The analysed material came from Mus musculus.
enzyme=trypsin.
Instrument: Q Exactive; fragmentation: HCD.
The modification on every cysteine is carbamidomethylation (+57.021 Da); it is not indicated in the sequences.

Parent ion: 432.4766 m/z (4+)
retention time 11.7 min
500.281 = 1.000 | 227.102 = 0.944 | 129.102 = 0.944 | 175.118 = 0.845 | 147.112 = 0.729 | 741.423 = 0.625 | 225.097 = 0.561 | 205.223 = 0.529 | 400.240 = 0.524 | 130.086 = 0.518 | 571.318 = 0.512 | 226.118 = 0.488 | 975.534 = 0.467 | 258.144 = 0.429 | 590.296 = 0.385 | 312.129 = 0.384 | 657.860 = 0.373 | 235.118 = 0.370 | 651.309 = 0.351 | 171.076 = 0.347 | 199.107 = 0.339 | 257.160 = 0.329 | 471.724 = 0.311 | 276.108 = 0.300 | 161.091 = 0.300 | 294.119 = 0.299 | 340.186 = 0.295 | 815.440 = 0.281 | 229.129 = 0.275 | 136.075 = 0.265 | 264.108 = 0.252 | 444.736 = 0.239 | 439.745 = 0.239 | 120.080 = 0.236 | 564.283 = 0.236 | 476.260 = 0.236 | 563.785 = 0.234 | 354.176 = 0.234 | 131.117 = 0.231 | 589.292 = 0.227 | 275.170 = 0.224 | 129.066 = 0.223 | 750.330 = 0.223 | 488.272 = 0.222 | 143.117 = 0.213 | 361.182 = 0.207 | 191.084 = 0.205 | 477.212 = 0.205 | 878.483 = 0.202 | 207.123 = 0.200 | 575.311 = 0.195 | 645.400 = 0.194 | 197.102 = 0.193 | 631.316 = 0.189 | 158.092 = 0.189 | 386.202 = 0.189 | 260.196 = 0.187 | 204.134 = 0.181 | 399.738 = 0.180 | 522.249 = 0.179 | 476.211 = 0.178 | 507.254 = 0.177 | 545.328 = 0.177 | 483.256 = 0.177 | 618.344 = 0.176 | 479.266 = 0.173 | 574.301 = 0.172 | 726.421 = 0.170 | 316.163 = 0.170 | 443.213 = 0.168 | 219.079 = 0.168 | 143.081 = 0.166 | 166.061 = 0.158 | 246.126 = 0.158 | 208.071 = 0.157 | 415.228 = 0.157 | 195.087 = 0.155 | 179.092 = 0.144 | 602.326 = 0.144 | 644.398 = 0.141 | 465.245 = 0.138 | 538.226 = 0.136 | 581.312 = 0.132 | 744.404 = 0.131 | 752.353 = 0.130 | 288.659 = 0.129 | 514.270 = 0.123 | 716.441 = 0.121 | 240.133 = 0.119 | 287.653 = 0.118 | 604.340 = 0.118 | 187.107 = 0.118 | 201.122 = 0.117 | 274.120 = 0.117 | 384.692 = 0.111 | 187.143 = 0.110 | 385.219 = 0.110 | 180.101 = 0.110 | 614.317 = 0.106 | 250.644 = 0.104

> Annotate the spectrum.
129.10 is y1-H2O | 130.09 is y1-NH3 | 147.11 is y1 | 161.09 is a2 | 171.08 is b2-H2O | 250.64 is y4 2+ | 257.16 is y2-H2O | 258.14 is y2-NH3 | 275.17 is y2 | 294.12 is internal SSH-H2O | 312.13 is internal SSH | 340.19 is internal PEI | 354.18 is internal PQQ | 385.22 is y3-H2O | 439.75 is y8 2+ | 476.26 is internal PHGIA | 483.26 is y4-NH3 | 488.27 is y9 2+ | 500.28 is y4 | 522.25 is b10 2+ | 571.32 is y5 | 574.30 is internal PEIPH | 631.32 is internal PEIPHG | 657.86 is y12 2+ | 741.42 is y7 | 752.35 is b7 | 878.48 is y8 | 975.53 is y9

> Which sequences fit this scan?
TSSHPEIPHGIAPQQK [0.99]

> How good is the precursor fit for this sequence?
The m/z should be 432.4772 in theory, so the error is -1.5 ppm.